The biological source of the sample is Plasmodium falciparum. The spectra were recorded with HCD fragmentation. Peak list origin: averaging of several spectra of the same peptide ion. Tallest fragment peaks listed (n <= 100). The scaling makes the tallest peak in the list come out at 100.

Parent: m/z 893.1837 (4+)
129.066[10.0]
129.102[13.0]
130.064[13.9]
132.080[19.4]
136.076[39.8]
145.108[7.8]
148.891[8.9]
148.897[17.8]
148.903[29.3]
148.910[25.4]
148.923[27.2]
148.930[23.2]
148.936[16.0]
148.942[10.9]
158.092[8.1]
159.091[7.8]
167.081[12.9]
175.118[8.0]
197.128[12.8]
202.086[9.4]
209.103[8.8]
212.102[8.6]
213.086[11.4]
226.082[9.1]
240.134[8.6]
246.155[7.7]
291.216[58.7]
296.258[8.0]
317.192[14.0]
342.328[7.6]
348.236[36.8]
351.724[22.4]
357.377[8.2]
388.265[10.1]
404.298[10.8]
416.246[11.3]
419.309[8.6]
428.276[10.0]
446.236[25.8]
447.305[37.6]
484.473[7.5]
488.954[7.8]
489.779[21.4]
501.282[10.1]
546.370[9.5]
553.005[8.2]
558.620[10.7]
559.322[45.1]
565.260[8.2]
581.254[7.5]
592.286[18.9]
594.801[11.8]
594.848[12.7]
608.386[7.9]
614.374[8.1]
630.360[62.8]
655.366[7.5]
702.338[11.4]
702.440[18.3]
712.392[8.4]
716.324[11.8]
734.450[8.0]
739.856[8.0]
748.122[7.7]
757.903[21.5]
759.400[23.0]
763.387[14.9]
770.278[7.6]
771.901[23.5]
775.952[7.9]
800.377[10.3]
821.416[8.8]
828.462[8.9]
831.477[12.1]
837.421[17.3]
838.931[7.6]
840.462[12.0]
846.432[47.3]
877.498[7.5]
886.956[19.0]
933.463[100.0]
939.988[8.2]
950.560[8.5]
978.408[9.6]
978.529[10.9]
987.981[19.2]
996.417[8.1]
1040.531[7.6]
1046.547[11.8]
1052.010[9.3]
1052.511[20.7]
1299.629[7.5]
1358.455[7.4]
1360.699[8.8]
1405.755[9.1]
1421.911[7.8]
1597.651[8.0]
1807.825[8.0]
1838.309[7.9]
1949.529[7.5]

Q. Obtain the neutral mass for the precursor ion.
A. 3568.706 Da, i.e. (m/z − 1.00728) × 4.

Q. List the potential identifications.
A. [+144.1021]-AK[+144.1021]VDEFPLC[+57.0215]GHMVSDEYEQLSSEALEAAR
Certainty: near certain
Competing matches: none close

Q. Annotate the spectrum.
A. 933.463 y9; 630.360 y6; 846.432 y8; 559.322 y5; 136.076 immonium Y; 446.236 y4; 771.901 b11^2+; 759.400 y7; 351.724 b4^2+; 489.779 b6^2+; 1052.511 b16^2+; 987.981 b15^2+; 886.956 b13^2+; 702.440 b4; 837.421 b12^2+; 763.387 b11-NH3^2+; 317.192 y3; 594.848 b8^2+; 831.477 b5; 1046.547 y10; 416.246 b5^2+; 558.620 b12^3+; 1405.755 b10; 565.260 internal-PLC[+57.0215]GH; 158.092 y1-NH3; 175.118 y1; 145.108 whole tag; 246.155 y2

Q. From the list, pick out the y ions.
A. y1, y2, y3, y4, y5, y6, y7, y8, y9 and y10.